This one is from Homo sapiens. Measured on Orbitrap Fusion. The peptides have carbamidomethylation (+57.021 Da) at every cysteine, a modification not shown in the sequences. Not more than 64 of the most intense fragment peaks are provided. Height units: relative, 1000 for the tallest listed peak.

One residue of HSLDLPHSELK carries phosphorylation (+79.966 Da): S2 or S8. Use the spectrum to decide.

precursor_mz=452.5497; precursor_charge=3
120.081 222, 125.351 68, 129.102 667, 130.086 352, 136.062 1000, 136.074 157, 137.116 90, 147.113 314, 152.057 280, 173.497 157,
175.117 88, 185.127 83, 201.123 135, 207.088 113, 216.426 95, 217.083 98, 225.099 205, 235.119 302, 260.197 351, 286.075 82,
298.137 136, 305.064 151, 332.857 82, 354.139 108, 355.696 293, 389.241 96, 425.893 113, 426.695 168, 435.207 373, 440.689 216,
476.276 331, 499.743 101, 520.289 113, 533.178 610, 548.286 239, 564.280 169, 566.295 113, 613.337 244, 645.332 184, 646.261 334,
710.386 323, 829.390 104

The peptide is HS[Phospho]LDLPHSELK; the site is S2. On the basis of y4 at 476.276, b4 at 533.178 and b5 at 646.261, the site that fits is S2, not S8.

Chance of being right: 0.99
Fragment ions:
129.10: y1-H2O
533.18: b4
435.21: b4-H3PO4
130.09: y1-NH3
260.20: y2
646.26: b5
476.28: y4
710.39: y6
147.11: y1
235.12: int PH
355.70: y6²⁺
613.34: y5
548.29: b5-H3PO4
440.69: b7²⁺
225.10: int HS
645.33: b6-H3PO4
564.28: int PHSEL
305.06: b2
207.09: b2-H3PO4
354.14: int HSE
499.74: b9-H3PO4²⁺
217.08: int SE
389.24: y3